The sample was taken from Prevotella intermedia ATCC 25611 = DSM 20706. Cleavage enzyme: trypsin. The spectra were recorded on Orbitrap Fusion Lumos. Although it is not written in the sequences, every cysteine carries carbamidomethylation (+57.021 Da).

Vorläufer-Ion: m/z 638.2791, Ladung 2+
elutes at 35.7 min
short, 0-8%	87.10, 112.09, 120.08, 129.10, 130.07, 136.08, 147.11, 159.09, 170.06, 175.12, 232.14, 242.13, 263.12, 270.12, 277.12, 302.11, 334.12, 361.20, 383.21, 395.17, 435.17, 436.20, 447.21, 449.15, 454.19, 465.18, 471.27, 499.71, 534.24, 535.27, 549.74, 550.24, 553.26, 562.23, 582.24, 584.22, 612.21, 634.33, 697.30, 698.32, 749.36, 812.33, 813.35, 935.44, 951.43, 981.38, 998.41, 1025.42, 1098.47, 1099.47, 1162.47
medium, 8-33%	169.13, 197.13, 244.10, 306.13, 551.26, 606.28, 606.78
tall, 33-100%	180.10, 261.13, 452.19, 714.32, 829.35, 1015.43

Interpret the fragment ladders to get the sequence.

Precursor (2+) at m/z 638.2791: neutral mass 1274.544 Da.

y-ion ladder, read starting at the C-terminus, from H2O plus a proton (19.018):
y1 175.12: +156.10 = R
y2 232.14: +57.02 = G
y3 395.17: +163.03 = M(+31.99)
y4 452.19: +57.02 = G
y5 551.26: +99.07 = V
y6 714.32: +163.06 = Y
y7 829.35: +115.03 = D
y8 1015.43: +186.08 = W
y9 1162.47: +147.04 = M(+15.99)
Last y ion to MH+: 113.08 = L/I

Reading the b ions from the N-terminus, with a proton (1.007) as the start:
b2 261.13: +260.12 = perhaps L/I + M(+15.99), or P + Y (order unknown)
b3 447.21: +186.08 = W
b4 562.23: +115.02 = D

Spectrum assigned to IM[+15.9949]WDYVGM[+31.9898]GR (calc. 1274.542 Da). Note that the steps do not separate L from I.

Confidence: 0.90
Fragment matches: 175.12 y1; 232.14 y2; 395.17 y3; 452.19 y4; 551.26 y5; 714.32 y6; 829.35 y7; 1015.43 y8; 1162.47 y9; 261.13 b2; 447.21 b3; 562.23 b4; 435.17 y4-NH3; 534.24 y5-NH3; 697.30 y6-NH3; 998.41 y8-NH3; 499.71 y8-NH3++; 1098.47 y9-CH4SO; 197.13 b2-CH4SO; 383.21 b3-CH4SO; 606.28 parent-CH4SO++; 302.11 int. WD; 306.13 int. M[+15.9949]W-CO; 334.12 int. M[+15.9949]W; 449.15 int. M[+15.9949]WD; 465.18 int. WDY; 612.21 int. M[+15.9949]WDY; 112.09 imm. R-NH3; 136.08 imm. Y; 159.09 imm. W; 606.78 parent-CH4SO++ M+1; 1099.47 y9-CH4SO M+1